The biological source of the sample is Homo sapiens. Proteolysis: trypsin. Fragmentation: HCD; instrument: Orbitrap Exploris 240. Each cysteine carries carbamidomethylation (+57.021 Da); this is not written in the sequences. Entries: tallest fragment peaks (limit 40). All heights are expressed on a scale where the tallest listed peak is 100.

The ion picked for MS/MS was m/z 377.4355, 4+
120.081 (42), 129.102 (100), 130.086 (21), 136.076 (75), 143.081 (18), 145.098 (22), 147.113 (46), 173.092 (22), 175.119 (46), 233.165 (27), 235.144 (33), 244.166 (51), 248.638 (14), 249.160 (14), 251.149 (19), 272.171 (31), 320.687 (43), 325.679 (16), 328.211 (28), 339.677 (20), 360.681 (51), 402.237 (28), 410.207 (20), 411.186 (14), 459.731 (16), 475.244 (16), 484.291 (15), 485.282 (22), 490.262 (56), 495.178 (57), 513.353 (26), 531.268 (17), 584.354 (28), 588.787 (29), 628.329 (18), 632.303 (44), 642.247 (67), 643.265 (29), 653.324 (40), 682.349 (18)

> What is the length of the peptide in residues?
13 residues in total.

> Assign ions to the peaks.
175.119: y1 +R, 682.349: y5, 410.207: y6++ +H, 531.268: y8++ +LE, 588.787: y9++ +D, 632.303: y10++ +S, 143.081: b2 +AA, 411.186: b11+++, 136.076: imm(Y)

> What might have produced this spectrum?
AATSDLEHYDKTR
Est. probability: 99%

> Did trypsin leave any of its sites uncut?
1: after K11.